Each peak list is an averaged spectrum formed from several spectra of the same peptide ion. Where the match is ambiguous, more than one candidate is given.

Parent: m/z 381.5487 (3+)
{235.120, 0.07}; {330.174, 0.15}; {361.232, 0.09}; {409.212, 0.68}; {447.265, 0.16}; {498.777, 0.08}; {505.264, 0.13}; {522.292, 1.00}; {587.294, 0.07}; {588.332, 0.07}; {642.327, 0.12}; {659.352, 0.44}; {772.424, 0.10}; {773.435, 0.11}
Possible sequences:
1) EQLLHLFSR 0.99
Mods: none
Molecular formula: C52H83N15O14
Monoisotopic mass: 1141.6244 Da
Share of listed intensity explained: 83%
Backbone bonds with an ion: 4 of 8
Order not fixed by the main ion series: E1-L3, F7-R9
Marked peaks:
m/z 409.212: y3+
m/z 522.292: y4+
m/z 659.352: y5+
m/z 330.174: y5++
m/z 772.424: y6+
m/z 505.264: y4-NH3+
m/z 642.327: y5-NH3+
m/z 498.777: y8-NH3++

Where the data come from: Organism: Zea mays. MS/MS fragmentation: CID.